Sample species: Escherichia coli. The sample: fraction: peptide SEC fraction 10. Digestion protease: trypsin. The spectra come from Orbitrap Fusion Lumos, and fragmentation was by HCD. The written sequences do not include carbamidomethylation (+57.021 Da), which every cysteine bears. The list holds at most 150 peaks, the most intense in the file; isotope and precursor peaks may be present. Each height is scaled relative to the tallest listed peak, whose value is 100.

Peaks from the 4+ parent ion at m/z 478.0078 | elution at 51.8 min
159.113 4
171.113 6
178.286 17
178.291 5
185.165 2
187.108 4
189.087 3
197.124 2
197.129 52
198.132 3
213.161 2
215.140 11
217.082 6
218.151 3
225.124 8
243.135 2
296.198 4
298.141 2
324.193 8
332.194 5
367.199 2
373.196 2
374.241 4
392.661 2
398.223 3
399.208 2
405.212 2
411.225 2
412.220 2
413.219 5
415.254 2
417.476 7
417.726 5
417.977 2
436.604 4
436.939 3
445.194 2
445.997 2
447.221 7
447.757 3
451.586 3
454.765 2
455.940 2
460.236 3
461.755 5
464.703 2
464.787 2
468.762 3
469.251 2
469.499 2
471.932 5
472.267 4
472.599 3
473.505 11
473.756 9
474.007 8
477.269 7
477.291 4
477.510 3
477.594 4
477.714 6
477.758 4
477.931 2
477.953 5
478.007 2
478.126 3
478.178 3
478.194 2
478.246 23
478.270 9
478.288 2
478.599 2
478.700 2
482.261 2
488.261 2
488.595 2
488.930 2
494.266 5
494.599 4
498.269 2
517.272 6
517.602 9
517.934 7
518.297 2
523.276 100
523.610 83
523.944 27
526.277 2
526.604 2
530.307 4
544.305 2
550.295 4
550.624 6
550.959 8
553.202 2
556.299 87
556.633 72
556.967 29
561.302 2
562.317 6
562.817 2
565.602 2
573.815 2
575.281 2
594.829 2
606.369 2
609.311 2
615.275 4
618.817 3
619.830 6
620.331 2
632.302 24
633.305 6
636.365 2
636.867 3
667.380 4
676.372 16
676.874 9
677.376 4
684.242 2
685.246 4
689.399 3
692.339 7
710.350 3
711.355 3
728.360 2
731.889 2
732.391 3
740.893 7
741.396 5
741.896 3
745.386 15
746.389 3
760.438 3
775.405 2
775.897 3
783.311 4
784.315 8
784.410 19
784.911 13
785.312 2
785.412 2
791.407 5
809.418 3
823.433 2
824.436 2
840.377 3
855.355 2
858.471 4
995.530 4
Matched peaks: 218.151 (y2+) | 332.194 (y3+) | 447.221 (y4+) | 575.281 (y5+) | 632.302 (y6+) | 745.386 (y7+) | 373.196 (y7++) | 858.471 (y8+) | 995.530 (y9+) | 498.269 (y9++) | 562.317 (y10++) | 619.830 (y11++) | 676.372 (y12++) | 740.893 (y13++) | 494.266 (y13+++) | 784.410 (y14++) | 523.276 (y14+++) | 556.299 (y15+++) | 417.476 (y15++++) | 243.135 (b2+) | 526.277 (b9++) | 615.275 (y6-NH3+) | 728.360 (y7-NH3+) | 775.405 (y14-H2O++) | 775.897 (y14-NH3++) | 225.124 (b2-H2O+) | 324.193 (b3-H2O+) | 411.225 (b4-H2O+) | 517.272 (b9-H2O++) | 573.815 (b10-H2O++) | 215.140 (a2+) | 473.505 (prec-H2O++++) | 478.007 (prec++++) | 159.113 (internal VS-CO) | 171.113 (internal IG) | 185.165 (internal IV-CO) | 187.108 (internal VS) | 189.087 (internal SE-CO) | 213.161 (internal IV) | 217.082 (internal SE) | 445.194 (internal SELD) | 417.726 (y15++++ M+1) | 417.977 (y15++++ M+2) | 473.756 (prec-H2O++++ M+1) | 474.007 (prec-H2O++++ M+2) | 494.599 (y13+++ M+1) | 523.610 (y14+++ M+1) | 523.944 (y14+++ M+2) | 556.633 (y15+++ M+1) | 556.967 (y15+++ M+2) | 562.817 (y10++ M+1) | 620.331 (y11++ M+1) | 633.305 (y6+ M+1) | 676.874 (y12++ M+1) | 677.376 (y12++ M+2) | 741.396 (y13++ M+1) | 741.896 (y13++ M+2) | 746.389 (y7+ M+1) | 784.911 (y14++ M+1) | 785.412 (y14++ M+2)
First choice: EIVSELDKHIIGQDNAK
Match probability: 0.99
Alternatives: nothing close
Molecular formula: C82H137N23O29 | Explained intensity: 65% | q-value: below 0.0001 | Source protein: ATP-dependent protease ATPase subunit HslU (hslU, P0A6H6) | Species: Escherichia coli | Order not fixed by the main ion series: E1-I2, A16-K17